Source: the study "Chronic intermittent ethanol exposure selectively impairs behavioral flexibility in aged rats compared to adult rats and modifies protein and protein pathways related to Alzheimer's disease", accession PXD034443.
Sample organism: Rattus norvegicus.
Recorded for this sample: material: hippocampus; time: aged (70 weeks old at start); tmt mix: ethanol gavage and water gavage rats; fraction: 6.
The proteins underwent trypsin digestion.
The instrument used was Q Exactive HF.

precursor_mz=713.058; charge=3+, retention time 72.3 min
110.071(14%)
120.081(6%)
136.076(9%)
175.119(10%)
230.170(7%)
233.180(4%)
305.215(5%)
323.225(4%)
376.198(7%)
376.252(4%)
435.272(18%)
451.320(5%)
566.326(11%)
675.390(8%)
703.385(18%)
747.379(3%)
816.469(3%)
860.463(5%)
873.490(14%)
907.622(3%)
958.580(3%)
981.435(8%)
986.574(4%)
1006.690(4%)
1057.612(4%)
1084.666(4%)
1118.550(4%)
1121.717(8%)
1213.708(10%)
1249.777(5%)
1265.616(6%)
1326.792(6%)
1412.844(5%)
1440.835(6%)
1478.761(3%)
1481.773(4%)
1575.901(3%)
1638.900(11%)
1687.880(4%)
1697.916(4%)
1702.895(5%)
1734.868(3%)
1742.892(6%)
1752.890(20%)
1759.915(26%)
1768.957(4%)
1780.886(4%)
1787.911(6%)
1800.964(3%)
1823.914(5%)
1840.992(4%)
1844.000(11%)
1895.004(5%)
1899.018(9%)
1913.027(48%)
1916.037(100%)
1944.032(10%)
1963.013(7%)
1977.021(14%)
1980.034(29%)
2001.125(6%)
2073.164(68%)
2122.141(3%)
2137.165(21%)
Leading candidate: (tmtpro)-AK(tmtpro)FEELNM(ox)DLFR
Certainty: 90%
Other candidates: none found
PTMs: a TMTpro tag on the N-terminus, a TMTpro tag on K2 and oxidation on M8
Chemical formula: C84[13C]14H155N19[15N]4O27S
Bonds covered: 7 of 11
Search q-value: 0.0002
Protein: Endoplasmic reticulum chaperone BiP (Hspa5, P06761)
Taxon: Rattus norvegicus
Observed mass: 2136.152 Da
Order not shown by the fragments: K2-E4, M8-D9, L10-F11
Marked peaks:
110.071(14%) <?>
120.081(6%) <imm F>
136.076(9%) <?>
175.119(10%) <y1>
230.170(7%) <?>
233.180(4%) <?>
305.215(5%) <cleaved tag>
323.225(4%) <?>
376.198(7%) <?>
376.252(4%) <b1>
435.272(18%) <y3>
451.320(5%) <?>
566.326(11%) <?>
675.390(8%) <?>
703.385(18%) <?>
747.379(3%) <y6-CH4SO>
816.469(3%) <?>
860.463(5%) <y7-CH4SO>
873.490(14%) <?>
907.622(3%) <?>
958.580(3%) <?>
981.435(8%) <?>
986.574(4%) <?>
1006.690(4%) <?>
1057.612(4%) <?>
1084.666(4%) <b4>
1118.550(4%) <y9-CH4SO>
1121.717(8%) <?>
1213.708(10%) <b5>
1249.777(5%) <?>
1265.616(6%) <y10-CH4SO>
1326.792(6%) <b6>
1412.844(5%) <a7>
1440.835(6%) <b7>
1478.761(3%) <?>
1481.773(4%) <?>
1575.901(3%) <?>
1638.900(11%) <b9-CH4SO>
1687.880(4%) <?>
1697.916(4%) <y11-CH4SO>
1702.895(5%) <b9>
1734.868(3%) <?>
1742.892(6%) <?>
1752.890(20%) <?>
1759.915(26%) <?>
1768.957(4%) <?>
1780.886(4%) <?>
1787.911(6%) <?>
1800.964(3%) <?>
1823.914(5%) <?>
1840.992(4%) <?>
1844.000(11%) <?>
1895.004(5%) <?>
1899.018(9%) <?>
1913.027(48%) <?>
1916.037(100%) <?>
1944.032(10%) <?>
1963.013(7%) <?>
1977.021(14%) <?>
1980.034(29%) <?>
2001.125(6%) <?>
2073.164(68%) <?>
2122.141(3%) <?>
2137.165(21%) <prec>